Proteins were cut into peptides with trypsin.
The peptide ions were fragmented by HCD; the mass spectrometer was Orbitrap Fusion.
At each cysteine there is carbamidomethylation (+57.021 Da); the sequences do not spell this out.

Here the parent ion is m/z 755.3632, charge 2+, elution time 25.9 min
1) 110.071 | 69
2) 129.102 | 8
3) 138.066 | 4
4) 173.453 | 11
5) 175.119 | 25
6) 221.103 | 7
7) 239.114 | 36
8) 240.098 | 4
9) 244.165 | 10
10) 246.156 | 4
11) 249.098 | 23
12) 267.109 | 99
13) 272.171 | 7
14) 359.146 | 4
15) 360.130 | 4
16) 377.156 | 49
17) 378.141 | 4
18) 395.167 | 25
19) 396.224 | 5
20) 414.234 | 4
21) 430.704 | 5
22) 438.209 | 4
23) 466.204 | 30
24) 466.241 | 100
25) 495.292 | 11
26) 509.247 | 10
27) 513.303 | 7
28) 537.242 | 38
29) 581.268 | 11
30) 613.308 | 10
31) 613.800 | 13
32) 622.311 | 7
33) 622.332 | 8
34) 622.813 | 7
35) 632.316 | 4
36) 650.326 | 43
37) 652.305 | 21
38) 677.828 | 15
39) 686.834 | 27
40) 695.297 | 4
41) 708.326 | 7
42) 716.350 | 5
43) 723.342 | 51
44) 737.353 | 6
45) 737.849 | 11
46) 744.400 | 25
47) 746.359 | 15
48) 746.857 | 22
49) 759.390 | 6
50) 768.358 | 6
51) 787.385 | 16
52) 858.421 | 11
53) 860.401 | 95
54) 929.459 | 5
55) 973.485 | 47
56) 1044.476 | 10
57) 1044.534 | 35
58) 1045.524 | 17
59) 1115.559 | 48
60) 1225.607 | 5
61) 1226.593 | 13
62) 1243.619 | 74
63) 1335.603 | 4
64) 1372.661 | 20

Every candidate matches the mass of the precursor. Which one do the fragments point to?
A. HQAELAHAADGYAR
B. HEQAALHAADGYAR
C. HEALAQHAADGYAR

HEQAALHAADGYAR, labeled B. How many b and y ions match? 19 for A, 24 for B and 19 for C.

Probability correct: 99%
Ions assigned: immonium H (110.071); y1 (175.119); a2 (239.114); y2 (246.156); b2-H2O (249.098); b2 (267.109); b3-H2O (377.156); b3-NH3 (378.141); b3 (395.167); y8++ (430.704); a4 (438.209); b4 (466.204); y4 (466.241); a5 (509.247); b5 (537.242); y5 (581.268); y12-H2O++ (613.308); y12-NH3++ (613.800); y12++ (622.311); a6 (622.332); y12++ M+1 (622.813); b6-H2O (632.316); b6 (650.326); y6 (652.305); y13-H2O++ (677.828); y13++ (686.834); y7 (723.342); prec-H2O++ (746.359); prec-NH3++ (746.857); a7 (759.390); b7 (787.385); b8 (858.421); y8 (860.401); b9 (929.459); y9 (973.485); b10 (1044.476); y11 (1115.559); y12-H2O (1225.607); y12-NH3 (1226.593); y12 (1243.619); b13 (1335.603); y13 (1372.661)